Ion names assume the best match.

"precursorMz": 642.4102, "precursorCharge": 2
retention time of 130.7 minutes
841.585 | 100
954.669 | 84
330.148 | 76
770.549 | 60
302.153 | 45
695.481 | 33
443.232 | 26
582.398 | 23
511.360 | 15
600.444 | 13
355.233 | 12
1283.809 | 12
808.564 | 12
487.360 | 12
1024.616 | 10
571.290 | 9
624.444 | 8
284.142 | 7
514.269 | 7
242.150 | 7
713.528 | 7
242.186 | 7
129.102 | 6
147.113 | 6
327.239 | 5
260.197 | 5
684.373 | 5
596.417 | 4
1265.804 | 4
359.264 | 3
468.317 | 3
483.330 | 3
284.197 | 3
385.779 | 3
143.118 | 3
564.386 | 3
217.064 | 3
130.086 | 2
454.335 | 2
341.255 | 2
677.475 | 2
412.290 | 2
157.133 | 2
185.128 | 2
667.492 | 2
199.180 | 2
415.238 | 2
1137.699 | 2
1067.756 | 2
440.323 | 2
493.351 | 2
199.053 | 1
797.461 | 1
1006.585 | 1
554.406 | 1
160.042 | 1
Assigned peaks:
147.113,y1
260.197,y2
359.264,y3
487.360,y4
600.444,y5
713.528,y6
770.549,y7
385.779,y7++
841.585,y8
954.669,y9
1067.756,y10
160.042,b1
217.064,b2
330.148,b3
443.232,b4
514.269,b5
571.290,b6
684.373,b7
797.461,b8
1024.616,b10
1137.699,b11
129.102,y1-H2O
130.086,y1-NH3
242.186,y2-H2O
341.255,y3-H2O
199.053,b2-H2O
302.153,a3
415.238,a4
1283.809,precursor
157.133,int IA-CO
185.128,int IA
242.150,int IAG
284.197,int GII
355.233,int GIIA
412.290,int GIIK
454.335,int IIKV
Best candidate: (fo)-MGIIAGIIKVIK
Assignment confidence: highly likely
Modifications: formylation on the N-terminus | Error: +0.9 ppm | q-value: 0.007 | Protein: Phenol-soluble modulin alpha 1 peptide (psmA1, P0C7Y6) | Residues: 1-12 | Species: Staphylococcus aureus

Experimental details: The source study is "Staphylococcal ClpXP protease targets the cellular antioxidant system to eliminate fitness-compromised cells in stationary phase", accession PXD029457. Biological source: Staphylococcus aureus. Peptides were produced with trypsin as the protease. Instrument for these spectra: Orbitrap Fusion Lumos.